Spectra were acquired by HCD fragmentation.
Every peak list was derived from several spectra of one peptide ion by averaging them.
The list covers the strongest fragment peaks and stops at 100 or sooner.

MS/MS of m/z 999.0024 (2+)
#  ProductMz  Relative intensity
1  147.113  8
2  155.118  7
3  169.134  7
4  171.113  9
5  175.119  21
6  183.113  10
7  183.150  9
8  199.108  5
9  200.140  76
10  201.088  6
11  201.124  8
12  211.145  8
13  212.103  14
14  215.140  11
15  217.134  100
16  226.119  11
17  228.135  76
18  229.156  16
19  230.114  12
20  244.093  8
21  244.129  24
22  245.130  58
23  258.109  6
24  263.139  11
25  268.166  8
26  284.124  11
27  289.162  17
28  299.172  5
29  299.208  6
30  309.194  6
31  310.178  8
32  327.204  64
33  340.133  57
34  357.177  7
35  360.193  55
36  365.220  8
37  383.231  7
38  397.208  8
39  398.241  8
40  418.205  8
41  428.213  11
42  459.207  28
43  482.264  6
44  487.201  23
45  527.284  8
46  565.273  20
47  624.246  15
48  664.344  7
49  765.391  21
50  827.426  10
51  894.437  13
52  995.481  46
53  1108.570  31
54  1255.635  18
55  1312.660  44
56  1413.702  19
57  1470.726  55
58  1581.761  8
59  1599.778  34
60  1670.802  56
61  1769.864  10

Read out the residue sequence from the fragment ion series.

For the precursor at m/z 999.0024 in charge state 2+, the neutral mass is 1995.990 Da.

From a start of water plus a proton (19.018), the y ions read from the C-terminal end:
y1 175.119: +156.101 = R
y2 289.162: +114.043 = N
y3 418.205: +129.043 = E
y4 565.273: +147.068 = F
y5 664.344: +99.071 = V
y6 765.391: +101.047 = T
y7 894.437: +129.046 = E
y8 995.481: +101.044 = T
y9 1108.570: +113.089 = L/I
y10 1255.635: +147.065 = F
y11 1312.660: +57.025 = G
y12 1413.702: +101.042 = T
y13 1470.726: +57.024 = G
y14 1599.778: +129.052 = E
y15 1670.802: +71.024 = A
y16 1769.864: +99.062 = V
The last y ion falls 227.13 short of MH+, which corresponds to a gap that could be A + R, or L/I + N, or Q + V

For the b series, read from the N-terminus and start from a proton (1.007):
b2 228.135: +227.128 = a gap that could be A + R, or L/I + N, or Q + V
b3 327.204: +99.069 = V
b4 398.241: +71.037 = A
b5 527.284: +129.043 = E

What the steps support is [227.128 Da]VAEGTGFLTETVFENR; they leave the rest open. Each L may be isoleucine.

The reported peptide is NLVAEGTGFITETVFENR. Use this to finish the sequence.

NL accounts for the 227.128 gap (calc. 227.127).
Calculated mass 1995.990 Da; observed 1995.990 Da.

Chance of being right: 99%
Ions assigned: VA internal = 171.113, y1+ = 175.119, TV-H2O internal = 183.113, a2+ = 200.140, AE internal = 201.088, TV internal = 201.124, IT internal = 215.140, b2+ = 228.135, EN internal = 244.093, AEG internal = 258.109, y2+ = 289.162, a3+ = 299.208, b3-H2O+ = 309.194, b3-NH3+ = 310.178, b3+ = 327.204, VAEG internal = 357.177, b4+ = 398.241, y3+ = 418.205, b5+ = 527.284, y4+ = 565.273, y5+ = 664.344, y6+ = 765.391, y7+ = 894.437, y8+ = 995.481, y9+ = 1108.570, y10+ = 1255.635, y11+ = 1312.660, y12+ = 1413.702, y13+ = 1470.726, y14-H2O+ = 1581.761, y14+ = 1599.778, y15+ = 1670.802, y16+ = 1769.864